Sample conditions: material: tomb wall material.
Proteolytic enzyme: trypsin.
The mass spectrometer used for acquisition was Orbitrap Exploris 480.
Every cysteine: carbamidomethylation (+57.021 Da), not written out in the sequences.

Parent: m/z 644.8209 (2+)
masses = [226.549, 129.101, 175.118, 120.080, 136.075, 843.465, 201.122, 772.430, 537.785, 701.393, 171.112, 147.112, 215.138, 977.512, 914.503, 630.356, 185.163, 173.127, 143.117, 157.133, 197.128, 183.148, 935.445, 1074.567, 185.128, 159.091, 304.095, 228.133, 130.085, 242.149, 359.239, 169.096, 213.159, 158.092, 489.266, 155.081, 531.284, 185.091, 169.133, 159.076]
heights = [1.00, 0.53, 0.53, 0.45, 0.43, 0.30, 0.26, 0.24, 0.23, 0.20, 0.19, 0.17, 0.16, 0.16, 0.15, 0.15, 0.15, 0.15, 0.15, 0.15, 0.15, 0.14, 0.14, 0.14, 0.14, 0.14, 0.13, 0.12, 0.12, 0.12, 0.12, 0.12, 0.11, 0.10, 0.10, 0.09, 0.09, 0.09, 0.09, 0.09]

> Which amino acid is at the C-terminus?
Arginine [R].

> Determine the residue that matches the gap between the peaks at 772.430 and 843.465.
It works out to 71.035, which fits alanine (A) (residue mass 71.037).

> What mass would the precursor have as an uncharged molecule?
A neutral mass of 1287.627 Da follows from (m/z − 1.00728) × 2.

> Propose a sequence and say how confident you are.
{"GMDAAAAAVGDALR": "99%"}

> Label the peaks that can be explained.
158.09 y1-NH3 | 175.12 y1 | 228.13 internal AVG | 242.15 internal AAV | 304.10 b3 | 359.24 y3 | 531.28 y5 | 630.36 y6 | 701.39 y7 | 772.43 y8 | 843.47 y9 | 914.50 y10

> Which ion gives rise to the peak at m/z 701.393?
That peak, m/z 701.393, is y7: the last 7 residues (AVGDALR), charge 1+.